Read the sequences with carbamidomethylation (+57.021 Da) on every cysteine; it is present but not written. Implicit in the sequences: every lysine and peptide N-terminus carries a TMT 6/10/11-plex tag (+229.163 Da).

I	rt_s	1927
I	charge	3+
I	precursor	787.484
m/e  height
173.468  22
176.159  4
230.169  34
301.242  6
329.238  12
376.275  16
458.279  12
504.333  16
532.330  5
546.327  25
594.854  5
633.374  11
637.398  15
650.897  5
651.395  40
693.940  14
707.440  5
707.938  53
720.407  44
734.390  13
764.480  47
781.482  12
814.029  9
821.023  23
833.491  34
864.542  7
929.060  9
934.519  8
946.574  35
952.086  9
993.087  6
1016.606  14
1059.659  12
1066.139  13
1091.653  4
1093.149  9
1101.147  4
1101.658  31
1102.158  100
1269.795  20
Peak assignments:
m/z 230.169: intact tag
m/z 301.242: a1
m/z 329.238: b1
m/z 376.275: y1
m/z 458.279: b2
m/z 504.333: y2
m/z 546.327: b5^2
m/z 594.854: b6^2
m/z 633.374: y3
m/z 651.395: b7^2
m/z 707.938: b8^2
m/z 720.407: y4
m/z 734.390: b4
m/z 764.480: b9^2
m/z 781.482: parent-18^3
m/z 814.029: y10^2
m/z 821.023: b10^2
m/z 833.491: y5
m/z 864.542: b11^2
m/z 929.060: b12^2
m/z 946.574: y6
m/z 952.086: y12^2
m/z 993.087: b13^2
m/z 1016.606: y13^2
m/z 1059.659: y7
m/z 1091.653: b5
m/z 1269.795: y9
Best match: VEFEKPLILLSEQK (prob. 99%)
PTMs: only the fixed ones; Calculated mass: 2359.4335 Da; Bond coverage: 12 of 13; Protein match: Mitochondrial heat shock protein 60-like protein (CTHT_0006080, G0RYB3); Protein's organism: Chaetomium thermophilum

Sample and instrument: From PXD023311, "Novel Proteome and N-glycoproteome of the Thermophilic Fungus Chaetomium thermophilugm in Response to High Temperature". Source species: Thermochaetoides thermophila. Sample conditions: strain: CGMCC 3.17990; material: mycelium; medium: CCM medium; time: 3 days growth; temperature: 30, 50 and 55 °C mixed in one TMT set; fraction: 11. The proteins underwent trypsin digestion. Fragment spectra were generated by HCD and measured on Q Exactive Plus.